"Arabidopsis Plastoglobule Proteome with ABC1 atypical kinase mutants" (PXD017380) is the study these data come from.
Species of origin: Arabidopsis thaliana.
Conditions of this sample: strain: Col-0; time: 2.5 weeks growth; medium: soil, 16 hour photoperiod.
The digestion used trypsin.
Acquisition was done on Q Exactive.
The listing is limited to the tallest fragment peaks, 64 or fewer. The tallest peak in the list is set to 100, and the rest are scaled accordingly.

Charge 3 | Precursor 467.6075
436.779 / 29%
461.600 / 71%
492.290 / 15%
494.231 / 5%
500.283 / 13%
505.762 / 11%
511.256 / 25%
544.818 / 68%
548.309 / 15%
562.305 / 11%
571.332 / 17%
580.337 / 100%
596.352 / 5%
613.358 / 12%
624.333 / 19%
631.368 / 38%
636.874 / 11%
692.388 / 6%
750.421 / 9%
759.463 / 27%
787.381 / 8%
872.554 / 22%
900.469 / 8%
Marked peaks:
631.368 → y5
759.463 → y6 +K
872.554 → y7 +L
436.779 → y7^2
544.818 → y9^2 +SE
580.337 → y10^2 +A
636.874 → y11^2 +L
613.358 → y5-H2O
492.290 → y8-H2O^2
571.332 → y10-H2O^2
511.256 → b5-H2O
624.333 → b6-H2O
505.762 → b9-H2O^2
562.305 → b10-H2O^2
461.600 → parent-H2O^3
Possible sequences: {"QLASELKEELLK": "99%"}
Modifications: none | Formula: C62H109N15O21 | Theoretical neutral mass: 1399.7922 Da | Precursor error: +6.0 ppm | Intensity explained: 87% | Observed mass: 1399.801 Da